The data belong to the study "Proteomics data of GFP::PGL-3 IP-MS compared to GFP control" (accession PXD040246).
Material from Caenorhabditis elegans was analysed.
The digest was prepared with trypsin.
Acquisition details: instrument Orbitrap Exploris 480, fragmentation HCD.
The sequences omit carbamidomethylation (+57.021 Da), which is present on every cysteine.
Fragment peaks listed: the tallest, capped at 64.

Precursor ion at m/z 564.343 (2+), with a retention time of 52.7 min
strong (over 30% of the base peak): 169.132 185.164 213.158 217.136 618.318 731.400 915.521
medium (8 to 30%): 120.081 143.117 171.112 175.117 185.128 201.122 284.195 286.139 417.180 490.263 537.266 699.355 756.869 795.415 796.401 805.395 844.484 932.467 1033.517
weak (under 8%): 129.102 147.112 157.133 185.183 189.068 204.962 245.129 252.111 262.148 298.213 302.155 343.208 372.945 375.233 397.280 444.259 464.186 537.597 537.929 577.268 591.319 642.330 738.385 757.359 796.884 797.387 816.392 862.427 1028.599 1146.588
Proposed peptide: VIALLQDLSR (0.99)
Modified residues: none; Molecular formula: C50H90N14O15; Calculated monoisotopic mass: 1126.6710 Da; Share of listed intensity explained: 54%; Backbone bonds with an ion: 9 of 9; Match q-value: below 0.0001; From protein: Rho-GAP domain-containing protein (CELE_Y92H12BL.7, A0A5S9MQG4); Observed mass: 1126.671 Da
Peak annotations: 175.117 [y1], 262.148 [y2], 375.233 [y3], 490.263 [y4], 618.318 [y5], 731.400 [y6], 844.484 [y7], 915.521 [y8], 1028.599 [y9], 213.158 [b2], 284.195 [b3], 397.280 [b4], 185.164 [a2], 157.133 [internal IA-CO], 185.128 [internal IA], 201.122 [internal LS], 298.213 [internal IAL]